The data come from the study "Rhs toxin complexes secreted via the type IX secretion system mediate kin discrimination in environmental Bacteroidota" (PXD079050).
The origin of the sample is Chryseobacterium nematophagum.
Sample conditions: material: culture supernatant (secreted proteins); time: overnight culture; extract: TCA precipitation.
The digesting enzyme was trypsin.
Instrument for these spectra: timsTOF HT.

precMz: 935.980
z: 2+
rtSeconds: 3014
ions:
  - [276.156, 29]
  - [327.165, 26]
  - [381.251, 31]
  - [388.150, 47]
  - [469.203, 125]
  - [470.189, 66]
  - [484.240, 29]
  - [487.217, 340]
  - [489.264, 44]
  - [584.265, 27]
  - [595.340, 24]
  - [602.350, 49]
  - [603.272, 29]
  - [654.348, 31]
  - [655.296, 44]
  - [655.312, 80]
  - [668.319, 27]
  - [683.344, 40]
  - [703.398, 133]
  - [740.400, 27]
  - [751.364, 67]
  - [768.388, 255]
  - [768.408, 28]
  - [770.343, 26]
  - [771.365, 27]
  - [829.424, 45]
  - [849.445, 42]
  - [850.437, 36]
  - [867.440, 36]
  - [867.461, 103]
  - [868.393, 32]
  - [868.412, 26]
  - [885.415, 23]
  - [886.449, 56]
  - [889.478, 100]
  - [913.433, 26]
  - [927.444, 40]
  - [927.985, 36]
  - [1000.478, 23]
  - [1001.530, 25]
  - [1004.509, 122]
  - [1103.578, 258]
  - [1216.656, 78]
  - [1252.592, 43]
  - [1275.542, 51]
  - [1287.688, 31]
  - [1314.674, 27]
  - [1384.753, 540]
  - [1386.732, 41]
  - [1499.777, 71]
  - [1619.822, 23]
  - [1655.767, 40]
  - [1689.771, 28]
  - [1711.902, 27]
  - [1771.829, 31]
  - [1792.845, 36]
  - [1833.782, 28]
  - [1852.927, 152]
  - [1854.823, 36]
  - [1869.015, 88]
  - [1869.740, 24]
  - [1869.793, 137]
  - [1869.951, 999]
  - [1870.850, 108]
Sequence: VNASDPALVDWTINVEK
Estimated confidence: 0.99
Other possibilities: none in contention
Mods: none; Formula: C83H131N21O28; Bond coverage: 13 of 16; From protein: Outer membrane protein assembly factor BamA (bamA, A0A3M7TE86); Residues: 181-197; Organism: Chryseobacterium nematophagum; Order not fixed by the main ion series: A3-S4, N14-V15, E16-K17
Peak annotations: y2 at 276.156, internal PALV at 381.251, internal NASD at 388.150, b5-H2O at 469.203, b5-NH3 at 470.189, b5 at 487.217, y4 at 489.264, b6 at 584.265, y5 at 602.350, b7 at 655.312, y6 at 703.398, a8 at 740.400, b8-NH3 at 751.364, b8 at 768.388, y15 2+ at 829.424, b9-H2O at 849.445, b9-NH3 at 850.437, b9 at 867.461, y16 2+ at 886.449, y7 at 889.478, y8 at 1004.509, y9 at 1103.578, y10 at 1216.656, b12-NH3 at 1252.592, y11 at 1287.688, y12 at 1384.753, y13 at 1499.777